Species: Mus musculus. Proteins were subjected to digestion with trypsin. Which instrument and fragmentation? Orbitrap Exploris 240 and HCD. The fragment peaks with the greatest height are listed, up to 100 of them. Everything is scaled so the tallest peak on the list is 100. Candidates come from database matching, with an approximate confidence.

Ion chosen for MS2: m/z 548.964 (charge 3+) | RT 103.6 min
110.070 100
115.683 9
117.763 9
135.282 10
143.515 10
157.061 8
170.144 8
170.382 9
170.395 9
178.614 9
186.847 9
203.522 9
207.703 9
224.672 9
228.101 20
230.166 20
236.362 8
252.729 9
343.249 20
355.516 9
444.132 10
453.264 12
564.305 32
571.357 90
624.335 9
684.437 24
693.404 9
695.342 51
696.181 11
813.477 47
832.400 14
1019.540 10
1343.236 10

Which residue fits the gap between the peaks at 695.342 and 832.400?
The peaks are 137.058 apart, matching histidine (H) with residue mass 137.059.

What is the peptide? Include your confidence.
(tmt)-LIDLEHMLFER (very high)

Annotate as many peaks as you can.
110.070 [H immonium] | 230.166 [cleaved tag] | 343.249 [b1] | 564.305 [y4] | 571.357 [b3] | 684.437 [b4] | 695.342 [y5] | 813.477 [b5] | 832.400 [y6]

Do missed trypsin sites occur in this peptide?
No, none.

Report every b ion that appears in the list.
b1, b3, b4 and b5.